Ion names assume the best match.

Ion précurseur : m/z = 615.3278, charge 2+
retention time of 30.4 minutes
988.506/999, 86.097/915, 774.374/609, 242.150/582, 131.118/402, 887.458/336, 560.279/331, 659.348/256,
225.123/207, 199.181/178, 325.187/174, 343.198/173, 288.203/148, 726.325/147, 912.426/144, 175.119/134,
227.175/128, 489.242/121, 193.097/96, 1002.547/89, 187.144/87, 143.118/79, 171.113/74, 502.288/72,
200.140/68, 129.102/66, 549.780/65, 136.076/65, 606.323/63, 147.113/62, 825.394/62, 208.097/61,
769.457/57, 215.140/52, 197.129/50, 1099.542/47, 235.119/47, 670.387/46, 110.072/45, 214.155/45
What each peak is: {"y1": 175.12, "y4": 489.24, "y5": 560.28, "y6": 659.35, "y7": 774.37, "y8": 887.46, "y9": 988.51, "b2": 242.15, "b3": 343.20, "y10-17": 1099.54, "y10-18^2": 549.78, "b2-17": 225.12, "b3-18": 325.19, "a2": 214.16, "precursor-18^2": 606.32, "int. VA-28": 143.12, "int. VA": 171.11, "int. TI-28": 187.14, "int. TI-18": 197.13, "int. TI": 215.14, "imm(L/I)": 86.10}
Likeliest peptide: LQTIDVAANER
Probability correct: 0.99
Modified residues: none; Calculated mass: 1228.6412 Da; Precursor mass error: -0.1 ppm; Matched intensity: 73%; Bond coverage: 7 of 10; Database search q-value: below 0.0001

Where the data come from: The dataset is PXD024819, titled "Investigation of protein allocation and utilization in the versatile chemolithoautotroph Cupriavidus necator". The sample was sourced from Cupriavidus necator H16. The sample: strain: H16 (DSM 428); genome: GCA_000009285.2; material: whole cells; setting: chemostat steady state; medium: minimal medium, ammonium limitation (fructose carbon source); dilution rate: 0.25 per hour. The digest was prepared with trypsin. Fragmentation by HCD; spectra measured on Q Exactive HF.